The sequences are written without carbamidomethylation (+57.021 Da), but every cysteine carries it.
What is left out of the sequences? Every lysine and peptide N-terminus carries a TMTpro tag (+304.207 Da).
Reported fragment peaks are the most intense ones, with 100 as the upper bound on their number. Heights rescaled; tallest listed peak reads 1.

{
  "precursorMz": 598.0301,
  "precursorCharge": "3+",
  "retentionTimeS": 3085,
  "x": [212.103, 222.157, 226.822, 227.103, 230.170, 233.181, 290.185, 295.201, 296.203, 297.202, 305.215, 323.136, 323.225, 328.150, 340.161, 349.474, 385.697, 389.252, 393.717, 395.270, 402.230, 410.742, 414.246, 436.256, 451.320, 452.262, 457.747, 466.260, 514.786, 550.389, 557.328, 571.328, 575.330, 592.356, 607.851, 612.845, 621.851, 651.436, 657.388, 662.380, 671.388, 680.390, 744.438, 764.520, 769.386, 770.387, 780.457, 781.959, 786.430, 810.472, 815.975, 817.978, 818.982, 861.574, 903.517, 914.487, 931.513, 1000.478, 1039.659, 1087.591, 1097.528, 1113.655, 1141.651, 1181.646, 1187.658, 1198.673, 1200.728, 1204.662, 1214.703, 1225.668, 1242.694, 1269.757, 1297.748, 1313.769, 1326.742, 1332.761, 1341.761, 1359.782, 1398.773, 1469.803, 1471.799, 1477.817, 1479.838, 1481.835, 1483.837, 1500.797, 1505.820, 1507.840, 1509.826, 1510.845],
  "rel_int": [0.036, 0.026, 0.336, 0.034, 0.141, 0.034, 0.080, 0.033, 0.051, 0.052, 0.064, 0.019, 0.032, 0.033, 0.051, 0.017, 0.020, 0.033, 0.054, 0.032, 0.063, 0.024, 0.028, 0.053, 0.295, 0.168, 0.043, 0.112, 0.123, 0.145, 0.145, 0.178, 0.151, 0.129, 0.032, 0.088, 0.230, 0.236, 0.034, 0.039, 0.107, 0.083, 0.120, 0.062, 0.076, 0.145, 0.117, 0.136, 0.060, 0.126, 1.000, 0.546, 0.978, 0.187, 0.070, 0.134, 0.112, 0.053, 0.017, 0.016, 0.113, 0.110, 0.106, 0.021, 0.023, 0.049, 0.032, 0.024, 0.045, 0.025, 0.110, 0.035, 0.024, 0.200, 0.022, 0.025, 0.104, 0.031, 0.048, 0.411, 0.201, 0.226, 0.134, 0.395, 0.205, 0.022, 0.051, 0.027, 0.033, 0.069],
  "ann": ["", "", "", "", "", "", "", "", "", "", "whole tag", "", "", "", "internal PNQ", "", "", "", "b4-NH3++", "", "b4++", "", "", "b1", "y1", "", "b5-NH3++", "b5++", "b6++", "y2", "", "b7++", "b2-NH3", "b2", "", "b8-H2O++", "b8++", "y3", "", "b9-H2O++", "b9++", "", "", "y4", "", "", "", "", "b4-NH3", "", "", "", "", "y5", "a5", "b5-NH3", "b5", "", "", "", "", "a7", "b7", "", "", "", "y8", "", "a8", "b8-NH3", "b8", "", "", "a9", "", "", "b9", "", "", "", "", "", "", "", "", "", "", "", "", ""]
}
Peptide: MRPNQPLTVK (very strong)
Modified residues: only the fixed ones
Molecular formula: C67[13C]14H140N18[15N]4O20S
Monoisotopic mass: 1791.0686 Da
Matched intensity: 33%
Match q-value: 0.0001

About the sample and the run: Cleavage enzyme: trypsin. The instrument in this experiment was Orbitrap Fusion Lumos.